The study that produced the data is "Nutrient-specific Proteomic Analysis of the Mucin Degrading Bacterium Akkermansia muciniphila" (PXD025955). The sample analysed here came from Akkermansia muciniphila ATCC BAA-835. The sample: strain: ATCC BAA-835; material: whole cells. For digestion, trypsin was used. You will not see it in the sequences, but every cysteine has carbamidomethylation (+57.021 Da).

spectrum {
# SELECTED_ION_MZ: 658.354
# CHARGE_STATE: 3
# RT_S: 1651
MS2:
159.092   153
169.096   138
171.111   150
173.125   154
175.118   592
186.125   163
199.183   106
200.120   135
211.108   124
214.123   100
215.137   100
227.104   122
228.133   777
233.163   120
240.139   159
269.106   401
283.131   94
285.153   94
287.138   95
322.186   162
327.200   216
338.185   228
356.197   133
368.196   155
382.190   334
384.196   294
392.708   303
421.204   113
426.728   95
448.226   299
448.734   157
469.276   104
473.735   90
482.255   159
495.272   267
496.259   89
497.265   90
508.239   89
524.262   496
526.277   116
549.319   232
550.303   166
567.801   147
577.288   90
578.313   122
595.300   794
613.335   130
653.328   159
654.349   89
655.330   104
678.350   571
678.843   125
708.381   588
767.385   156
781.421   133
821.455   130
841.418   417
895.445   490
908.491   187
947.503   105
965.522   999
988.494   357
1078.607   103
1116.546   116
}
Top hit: MHLLTGNQIGSLLAWYR [firm, 99%]
Mods: none | Intensity explained: 50% | Backbone bonds with an ion: 13 of 16 | Protein: Phosphoglucomutase/phosphomannomutase alpha/beta/alpha domain I (Amuc_0155, B2ULV5) | Measured neutral mass: 1972.040 Da | Order not shown by the fragments: M1-H2, T5-N7
Fragment assignments: {"y1": 175.118, "y2": 338.185, "y3": 524.262, "y4": 595.300, "y5": 708.381, "y6": 821.455, "y7": 908.491, "y8": 965.522, "y9": 1078.607, "b2": 269.106, "b3": 382.190, "b4": 495.272, "b7": 767.385, "b7++": 384.196, "b8": 895.445, "b8++": 448.226, "y4-H2O": 577.288, "y8-H2O": 947.503, "b5-H2O": 578.313, "b9-NH3++": 496.259, "internal IG": 171.111, "internal LT": 215.137, "imm(W)": 159.092}